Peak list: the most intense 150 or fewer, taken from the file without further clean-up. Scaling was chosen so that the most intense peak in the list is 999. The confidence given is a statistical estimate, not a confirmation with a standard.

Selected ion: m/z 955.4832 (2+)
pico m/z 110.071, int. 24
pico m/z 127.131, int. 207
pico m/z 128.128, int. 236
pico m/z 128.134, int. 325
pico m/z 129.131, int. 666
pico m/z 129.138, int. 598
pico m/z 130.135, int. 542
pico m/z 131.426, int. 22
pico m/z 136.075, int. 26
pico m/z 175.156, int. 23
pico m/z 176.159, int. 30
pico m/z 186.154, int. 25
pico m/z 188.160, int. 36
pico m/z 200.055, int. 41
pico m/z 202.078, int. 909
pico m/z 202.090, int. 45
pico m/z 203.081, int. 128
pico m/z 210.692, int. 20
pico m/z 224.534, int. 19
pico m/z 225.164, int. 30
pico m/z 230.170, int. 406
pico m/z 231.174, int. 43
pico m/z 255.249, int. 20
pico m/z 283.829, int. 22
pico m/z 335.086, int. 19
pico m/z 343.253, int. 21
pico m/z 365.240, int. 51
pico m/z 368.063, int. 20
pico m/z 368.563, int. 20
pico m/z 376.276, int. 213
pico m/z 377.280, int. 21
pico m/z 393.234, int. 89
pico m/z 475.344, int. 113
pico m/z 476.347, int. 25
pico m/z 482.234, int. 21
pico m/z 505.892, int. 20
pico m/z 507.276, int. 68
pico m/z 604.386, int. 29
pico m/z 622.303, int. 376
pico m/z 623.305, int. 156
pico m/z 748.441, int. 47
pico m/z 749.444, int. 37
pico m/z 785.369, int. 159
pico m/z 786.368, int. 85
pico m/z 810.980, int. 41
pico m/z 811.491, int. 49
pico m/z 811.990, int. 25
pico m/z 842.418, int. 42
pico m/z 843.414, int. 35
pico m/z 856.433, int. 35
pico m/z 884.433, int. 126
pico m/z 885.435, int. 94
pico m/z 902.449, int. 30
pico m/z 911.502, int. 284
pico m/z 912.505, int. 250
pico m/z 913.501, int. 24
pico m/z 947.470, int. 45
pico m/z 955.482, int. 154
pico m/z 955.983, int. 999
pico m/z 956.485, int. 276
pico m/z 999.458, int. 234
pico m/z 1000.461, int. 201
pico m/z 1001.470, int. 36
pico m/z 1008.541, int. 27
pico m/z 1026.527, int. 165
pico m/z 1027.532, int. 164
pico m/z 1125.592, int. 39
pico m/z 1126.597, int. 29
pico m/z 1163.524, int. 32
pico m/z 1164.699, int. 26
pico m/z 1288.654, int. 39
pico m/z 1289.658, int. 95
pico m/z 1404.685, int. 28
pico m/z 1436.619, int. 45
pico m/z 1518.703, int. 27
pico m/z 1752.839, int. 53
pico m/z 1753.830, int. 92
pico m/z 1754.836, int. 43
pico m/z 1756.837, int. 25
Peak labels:
129.131	reporter ion
129.138	reporter ion
130.135	reporter ion
230.170	whole tag
622.303	b3
128.134	reporter ion
911.502	y6
912.505	y6 13C
128.128	reporter ion
999.458	b6
376.276	y1
127.131	reporter ion
1000.461	b6 13C
1026.527	y7
1027.532	y7 13C
785.369	b4
623.305	b3 13C
955.482	precursor 2+
884.433	b5
475.344	y2
885.435	b5 13C
393.234	b1
786.368	b4 13C
507.276	b2
365.240	a1
748.441	y5
231.174	whole tag 13C
1288.654	y9
1125.592	y8
749.444	y5 13C
1001.470	b6 13C2
856.433	a5
604.386	y3
1126.597	y8 13C
136.075	immonium Y
476.347	y2 13C
913.501	y6 13C2
377.280	y1 13C
Proposed peptide: (+229.16)-YNDYVN(+0.98)YGSEVK(+229.16)
Conf.: 99%
Monoisotopic mass: 1908.9511 Da
Precursor mass error: +0.4 ppm
Matched intensity: 64%
Bonds covered: 10 of 11
Protein match: Ribosome-binding ATPase YchF (ychF, A0A411DMJ1)
Neutral mass: 1908.952 Da

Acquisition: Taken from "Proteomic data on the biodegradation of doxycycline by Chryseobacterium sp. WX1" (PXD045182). The analysed material came from Chryseobacterium sp. P567. Sample conditions: strain: WX1; material: cells; time: 24 h; medium: doxycycline degradation medium. The enzyme used for digestion was trypsin. Peptides were fragmented with HCD and the spectra were recorded on Orbitrap Exploris 480.